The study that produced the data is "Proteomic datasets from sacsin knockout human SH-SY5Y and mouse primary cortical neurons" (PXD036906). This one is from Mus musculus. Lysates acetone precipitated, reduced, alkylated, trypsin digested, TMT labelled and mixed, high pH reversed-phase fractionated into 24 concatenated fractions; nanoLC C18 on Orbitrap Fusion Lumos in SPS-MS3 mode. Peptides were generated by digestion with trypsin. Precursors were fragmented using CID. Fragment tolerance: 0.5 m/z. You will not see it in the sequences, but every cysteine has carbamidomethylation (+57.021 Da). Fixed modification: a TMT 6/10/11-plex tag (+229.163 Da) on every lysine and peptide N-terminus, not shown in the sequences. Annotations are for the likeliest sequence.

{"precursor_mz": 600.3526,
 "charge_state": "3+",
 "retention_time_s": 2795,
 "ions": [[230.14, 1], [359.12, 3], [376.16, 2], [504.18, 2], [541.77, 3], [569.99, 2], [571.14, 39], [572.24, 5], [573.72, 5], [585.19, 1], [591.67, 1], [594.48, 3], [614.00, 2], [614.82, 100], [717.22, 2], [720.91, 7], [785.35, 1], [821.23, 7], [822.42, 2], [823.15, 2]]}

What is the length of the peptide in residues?
The peptide is 11 residues long.

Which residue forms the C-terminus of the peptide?
K (lysine).

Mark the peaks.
{"y8(2+)": 614.82, "b3": 571.14, "y10(2+)": 720.91, "b3+i": 572.24, "precursor-H2O(3+)": 594.48, "b7(2+)": 541.77, "y2": 504.18, "y1": 376.16}

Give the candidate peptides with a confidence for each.
EPDLRLENVQK
Match confidence: 99%
Not ruled out: -

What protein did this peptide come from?
Secretogranin-2 (Scg2, Q03517), residues 39 to 49.